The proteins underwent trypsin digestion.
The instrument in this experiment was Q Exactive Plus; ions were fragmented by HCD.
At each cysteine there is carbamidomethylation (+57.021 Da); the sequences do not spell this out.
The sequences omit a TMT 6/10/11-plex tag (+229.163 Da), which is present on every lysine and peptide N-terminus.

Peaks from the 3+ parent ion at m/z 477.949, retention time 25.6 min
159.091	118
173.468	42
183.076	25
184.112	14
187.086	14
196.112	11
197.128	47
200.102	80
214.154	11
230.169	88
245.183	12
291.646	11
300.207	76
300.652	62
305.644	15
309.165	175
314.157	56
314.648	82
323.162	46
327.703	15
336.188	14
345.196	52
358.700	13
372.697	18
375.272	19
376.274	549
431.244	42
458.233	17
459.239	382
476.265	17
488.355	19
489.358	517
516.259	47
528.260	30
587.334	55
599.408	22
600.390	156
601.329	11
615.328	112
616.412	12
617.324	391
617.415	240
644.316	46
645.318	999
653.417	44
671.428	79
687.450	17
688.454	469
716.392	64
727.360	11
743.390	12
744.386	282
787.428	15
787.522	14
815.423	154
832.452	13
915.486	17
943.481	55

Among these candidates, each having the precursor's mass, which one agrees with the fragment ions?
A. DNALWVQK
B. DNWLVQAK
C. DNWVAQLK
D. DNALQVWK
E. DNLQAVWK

C, peptide DNWVAQLK.

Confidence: near certain, 99%
Matched peaks:
* 376.274 = y1+
* 489.358 = y2+
* 245.183 = y2++
* 617.415 = y3+
* 688.454 = y4+
* 787.522 = y5+
* 345.196 = b1+
* 459.239 = b2+
* 645.318 = b3+
* 744.386 = b4+
* 815.423 = b5+
* 943.481 = b6+
* 599.408 = y3-H2O+
* 600.390 = y3-NH3+
* 671.428 = y4-NH3+
* 727.360 = b4-NH3+
* 431.244 = a2+
* 617.324 = a3+
* 716.392 = a4+
* 787.428 = a5+
* 915.486 = a6+
* 200.102 = internal-AQ
* 159.091 = W immonium
* 230.169 = intact tag